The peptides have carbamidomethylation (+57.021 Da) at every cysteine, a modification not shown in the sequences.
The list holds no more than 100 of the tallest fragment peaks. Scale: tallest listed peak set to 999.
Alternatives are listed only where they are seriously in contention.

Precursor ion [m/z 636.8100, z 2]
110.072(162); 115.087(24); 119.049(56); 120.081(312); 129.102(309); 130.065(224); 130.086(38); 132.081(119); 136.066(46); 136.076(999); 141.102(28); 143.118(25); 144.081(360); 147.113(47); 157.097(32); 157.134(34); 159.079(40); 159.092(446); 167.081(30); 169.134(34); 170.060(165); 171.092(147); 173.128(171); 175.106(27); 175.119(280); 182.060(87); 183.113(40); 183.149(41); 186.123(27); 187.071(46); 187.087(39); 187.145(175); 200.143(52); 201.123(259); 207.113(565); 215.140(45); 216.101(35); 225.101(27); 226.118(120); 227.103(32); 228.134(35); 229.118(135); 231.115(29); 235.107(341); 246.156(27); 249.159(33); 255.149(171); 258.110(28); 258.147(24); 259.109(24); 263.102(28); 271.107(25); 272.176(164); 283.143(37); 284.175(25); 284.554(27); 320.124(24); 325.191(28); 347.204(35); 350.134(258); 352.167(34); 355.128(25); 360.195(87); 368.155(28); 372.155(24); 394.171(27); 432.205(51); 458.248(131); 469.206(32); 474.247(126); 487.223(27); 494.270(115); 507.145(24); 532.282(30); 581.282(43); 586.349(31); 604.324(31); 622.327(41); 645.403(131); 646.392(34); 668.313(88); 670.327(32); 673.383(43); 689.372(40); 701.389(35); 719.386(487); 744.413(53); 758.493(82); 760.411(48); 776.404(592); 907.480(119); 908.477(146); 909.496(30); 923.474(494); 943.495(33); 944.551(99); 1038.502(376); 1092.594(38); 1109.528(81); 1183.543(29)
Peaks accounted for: {"immonium F": 120.081, "immonium Y": 136.076, "y1": 175.119, "internal AD": 187.071, "a2": 207.113, "internal PQ": 226.118, "b2": 235.107, "y2": 246.156, "internal DF": 263.102, "internal DFG": 320.124, "y3": 347.204, "b3": 350.134, "y6 2+": 360.195, "y4": 494.270, "y5-H2O": 604.324, "y5": 622.327, "y6": 719.386, "y7": 776.404, "y8": 923.474, "y9": 1038.502, "y10": 1109.528}
Sequences that fit:
1. YADFGPQFTAR (prob. 0.90)
Molecular formula: C59H81N15O17; Precursor error: +9.4 ppm; Matched intensity: 47%; Protein match: Tissue alpha-L-fucosidase (FUCA1, P04066); Position in protein: 103-113; Precursor neutral mass: 1271.605 Da; Order not shown by the fragments: none

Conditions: The sample was prepared from Homo sapiens. Peptide fragmentation: HCD.